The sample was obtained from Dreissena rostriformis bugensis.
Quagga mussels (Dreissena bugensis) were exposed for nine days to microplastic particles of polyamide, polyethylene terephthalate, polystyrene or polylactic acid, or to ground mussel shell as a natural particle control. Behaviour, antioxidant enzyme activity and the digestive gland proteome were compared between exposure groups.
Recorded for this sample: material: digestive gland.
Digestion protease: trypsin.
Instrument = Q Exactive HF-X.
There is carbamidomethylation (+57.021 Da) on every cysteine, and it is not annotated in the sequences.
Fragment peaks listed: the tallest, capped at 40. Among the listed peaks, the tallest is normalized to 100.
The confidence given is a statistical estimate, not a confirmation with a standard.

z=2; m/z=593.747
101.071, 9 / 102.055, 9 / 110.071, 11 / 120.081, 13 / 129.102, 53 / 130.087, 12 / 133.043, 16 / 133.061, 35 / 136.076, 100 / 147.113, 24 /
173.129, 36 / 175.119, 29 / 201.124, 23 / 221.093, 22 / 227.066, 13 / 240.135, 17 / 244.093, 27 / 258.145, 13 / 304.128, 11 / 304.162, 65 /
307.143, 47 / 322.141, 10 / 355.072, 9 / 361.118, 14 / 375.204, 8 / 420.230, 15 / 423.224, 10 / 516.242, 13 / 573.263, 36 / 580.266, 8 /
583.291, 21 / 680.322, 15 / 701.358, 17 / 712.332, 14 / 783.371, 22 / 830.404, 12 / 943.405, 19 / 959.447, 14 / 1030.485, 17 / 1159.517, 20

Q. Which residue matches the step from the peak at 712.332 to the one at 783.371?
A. Spacing 71.039 -> alanine (A), residue mass 71.037.

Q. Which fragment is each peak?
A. y1 +K (147.11); y2 +C (307.14); y3 +L (420.23); y4 +Y (583.29); y5 +E (712.33); y6 +A (783.37); y7 +C (943.41); b2 +DQ (244.09); y1-H2O (129.10); y1-NH3 (130.09); b2-NH3 (227.07); internal CAE (361.12); imm Q (101.07); imm E (102.06); imm C(cam) (133.04); imm Y (136.08)

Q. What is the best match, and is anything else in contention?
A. DQCAEYLCK
Confidence in the match: 0.99

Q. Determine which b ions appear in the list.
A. b2.